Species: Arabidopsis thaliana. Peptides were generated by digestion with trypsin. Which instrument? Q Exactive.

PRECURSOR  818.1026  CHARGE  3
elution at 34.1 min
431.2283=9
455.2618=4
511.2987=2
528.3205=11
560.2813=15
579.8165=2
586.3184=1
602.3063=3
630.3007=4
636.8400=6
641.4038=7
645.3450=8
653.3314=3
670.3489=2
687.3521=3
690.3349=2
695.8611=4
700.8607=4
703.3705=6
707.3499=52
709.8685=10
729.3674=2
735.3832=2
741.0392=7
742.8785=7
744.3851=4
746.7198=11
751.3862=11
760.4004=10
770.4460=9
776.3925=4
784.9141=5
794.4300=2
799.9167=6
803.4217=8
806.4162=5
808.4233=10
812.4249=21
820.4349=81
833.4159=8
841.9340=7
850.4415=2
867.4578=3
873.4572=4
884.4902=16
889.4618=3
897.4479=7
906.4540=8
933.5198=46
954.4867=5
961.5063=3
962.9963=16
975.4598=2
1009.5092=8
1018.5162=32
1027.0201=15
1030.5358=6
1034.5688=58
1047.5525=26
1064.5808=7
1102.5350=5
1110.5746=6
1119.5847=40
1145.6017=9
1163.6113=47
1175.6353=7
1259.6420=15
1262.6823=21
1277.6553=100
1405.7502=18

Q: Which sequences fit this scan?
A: TLK(cam)QLENYKNETILFEQQR
Probability: 0.90
Runners-up: none found

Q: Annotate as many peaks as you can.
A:
| m/z | ion |
|---|---|
| 560.28 | y4 |
| 707.35 | y5 |
| 820.43 | y6 |
| 933.52 | y7 |
| 1034.57 | y8 |
| 1163.61 | y9 |
| 1277.66 | y10 |
| 1405.75 | y11 |
| 703.37 | y11++ |
| 784.91 | y12++ |
| 841.93 | y13++ |
| 906.45 | y14++ |
| 963.00 | y15++ |
| 1027.02 | y16++ |
| 1119.58 | y17++ |
| 528.32 | b4 |
| 641.40 | b5 |
| 770.45 | b6 |
| 884.49 | b7 |
| 1047.55 | b8 |
| 1175.64 | b9 |
| 645.35 | b10++ |
| 709.87 | b11++ |
| 760.40 | b12++ |
| 1145.60 | y9-H2O |
| 1259.64 | y10-H2O |
| 776.39 | y12-NH3++ |
| 833.42 | y13-NH3++ |
| 897.45 | y14-H2O++ |
| 954.49 | y15-NH3++ |
| 1018.52 | y16-NH3++ |
| 1110.57 | y17-H2O++ |
| 867.46 | b7-NH3 |
| 1030.54 | b8-NH3 |
| 579.82 | b9-NH3++ |
| 636.84 | b10-NH3++ |
| 700.86 | b11-H2O++ |
| 751.39 | b12-H2O++ |
| 808.42 | b13-NH3++ |
| 812.42 | prec-NH3+++ |